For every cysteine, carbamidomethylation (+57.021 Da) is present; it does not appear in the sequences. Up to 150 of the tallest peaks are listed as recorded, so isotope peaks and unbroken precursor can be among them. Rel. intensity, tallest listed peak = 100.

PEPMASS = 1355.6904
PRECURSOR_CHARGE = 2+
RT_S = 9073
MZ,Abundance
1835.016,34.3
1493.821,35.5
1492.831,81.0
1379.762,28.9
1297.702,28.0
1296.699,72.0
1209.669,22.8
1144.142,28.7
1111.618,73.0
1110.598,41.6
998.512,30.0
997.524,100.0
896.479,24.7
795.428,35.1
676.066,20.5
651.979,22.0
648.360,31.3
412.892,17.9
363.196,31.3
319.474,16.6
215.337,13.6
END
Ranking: {"AELQQQDNQVLM(ox)SVITTFATITSR": "strong"}
Monoisotopic mass: 2709.3643 Da | Cleavages seen: 8 of 23 | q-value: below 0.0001 | Source protein: MFN2 (MEDL_27245, A0A8S3RX23) | Location: 529-552 | Organism: Mytilus edulis | Measured neutral mass: 2709.366 Da | Residues whose order the peaks leave open: A1-M12, A19-I21, T22-R24
Fragment matches:
363.196 y3+
648.360 y6+
795.428 y7+
896.479 y8+
997.524 y9+
998.512 y18-NH3++
1110.598 y10+
1209.669 y11+
1296.699 y12+
1297.702 y12+ iso1
1492.831 y14-CH4SO+

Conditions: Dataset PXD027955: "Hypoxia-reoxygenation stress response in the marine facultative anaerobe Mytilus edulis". The sample material stems from Mytilus edulis. Conditions of this sample: material: digestive gland mitochondria; extract: phosphoprotein enrichment; treatment: normoxic control. Protein digestion was performed with trypsin. Instrument | Q Exactive.